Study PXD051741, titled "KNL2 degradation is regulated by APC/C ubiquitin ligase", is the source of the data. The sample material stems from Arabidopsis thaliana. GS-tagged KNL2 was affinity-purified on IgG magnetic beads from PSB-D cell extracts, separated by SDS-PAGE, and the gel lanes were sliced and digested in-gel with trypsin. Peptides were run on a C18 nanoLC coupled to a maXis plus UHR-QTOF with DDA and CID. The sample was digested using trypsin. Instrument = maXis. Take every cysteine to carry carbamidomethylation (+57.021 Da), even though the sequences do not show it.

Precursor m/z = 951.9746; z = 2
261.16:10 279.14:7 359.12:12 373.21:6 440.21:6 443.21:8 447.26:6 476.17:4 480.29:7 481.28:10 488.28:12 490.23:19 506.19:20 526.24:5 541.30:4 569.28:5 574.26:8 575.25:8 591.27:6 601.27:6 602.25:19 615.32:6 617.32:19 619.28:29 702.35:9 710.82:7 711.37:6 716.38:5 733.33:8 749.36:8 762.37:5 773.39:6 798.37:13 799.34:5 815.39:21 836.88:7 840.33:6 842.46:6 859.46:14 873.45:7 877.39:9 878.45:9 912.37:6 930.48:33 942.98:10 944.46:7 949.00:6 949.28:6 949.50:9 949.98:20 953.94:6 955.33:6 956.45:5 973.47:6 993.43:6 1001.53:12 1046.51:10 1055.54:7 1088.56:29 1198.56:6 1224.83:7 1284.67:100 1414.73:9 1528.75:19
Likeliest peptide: FLNDEPVSAAELEEAIR
Estimated probability: 99%
Next best: none
PTMs: none; Precursor error: -1.3 ppm; Matched intensity: 55%; Precursor neutral mass: 1901.935 Da; Order not shown by the fragments: P6-V7, E11-L12, E14-R17
Fragment matches: b2 at 261.16, internal-NDE at 359.12, y4 at 488.28, b4 at 490.23, b5-H2O at 601.27, b5-NH3 at 602.25, y5 at 617.32, b5 at 619.28, b7-NH3 at 798.37, b7 at 815.39, y7 at 859.46, y16 2+ at 878.45, y8 at 930.48, precursor-H2O 2+ at 942.98, b9-NH3 at 956.45, b9 at 973.47, y9 at 1001.53, y10 at 1088.56, y12 at 1284.67, y14 at 1528.75